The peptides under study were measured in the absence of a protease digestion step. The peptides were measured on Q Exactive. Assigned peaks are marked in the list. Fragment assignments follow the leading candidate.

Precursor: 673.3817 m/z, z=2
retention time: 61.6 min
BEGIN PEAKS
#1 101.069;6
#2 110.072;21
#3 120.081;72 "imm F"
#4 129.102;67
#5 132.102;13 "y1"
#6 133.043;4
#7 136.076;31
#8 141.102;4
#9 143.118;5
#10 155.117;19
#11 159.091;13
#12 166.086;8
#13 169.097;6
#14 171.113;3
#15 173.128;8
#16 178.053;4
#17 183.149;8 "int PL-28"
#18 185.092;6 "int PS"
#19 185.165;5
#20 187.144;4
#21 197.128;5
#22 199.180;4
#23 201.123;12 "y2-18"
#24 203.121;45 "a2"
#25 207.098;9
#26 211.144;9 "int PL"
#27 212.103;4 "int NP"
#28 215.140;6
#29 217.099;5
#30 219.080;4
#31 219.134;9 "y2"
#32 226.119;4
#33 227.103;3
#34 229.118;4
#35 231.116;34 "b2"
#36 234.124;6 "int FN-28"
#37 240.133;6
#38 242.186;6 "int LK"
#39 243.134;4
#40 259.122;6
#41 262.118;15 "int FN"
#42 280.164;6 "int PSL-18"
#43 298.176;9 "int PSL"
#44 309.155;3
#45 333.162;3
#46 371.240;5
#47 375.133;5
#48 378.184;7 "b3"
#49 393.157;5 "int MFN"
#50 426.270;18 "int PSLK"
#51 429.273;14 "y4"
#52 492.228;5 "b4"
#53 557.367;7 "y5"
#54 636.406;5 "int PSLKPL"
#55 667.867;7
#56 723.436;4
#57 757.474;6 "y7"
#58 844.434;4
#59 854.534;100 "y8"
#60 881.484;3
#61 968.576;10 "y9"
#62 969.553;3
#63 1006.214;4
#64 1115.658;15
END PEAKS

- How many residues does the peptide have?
  Length: 12 residues.

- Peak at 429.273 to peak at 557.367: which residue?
  The difference is 128.094, which corresponds to lysine (K), residue mass 128.095.

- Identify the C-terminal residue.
  Residue: leucine or isoleucine (L/I).

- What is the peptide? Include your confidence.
  VMFNPSLKPLSL
Chance of being right: 0.99
Alternative assignments: none found

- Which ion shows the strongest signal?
  The ion observed at m/z 854.534 is y8. It represents the last 8 residues (PSLKPLSL), charge 1+.

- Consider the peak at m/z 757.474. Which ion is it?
  The identity of the m/z 757.474 peak is y7: the last 7 residues (SLKPLSL), charge 1+.

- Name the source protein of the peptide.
  Carbonic anhydrase 6 (Ca6, P18761), residues 56 to 67; the same sequence is also encoded elsewhere (other genes: 1).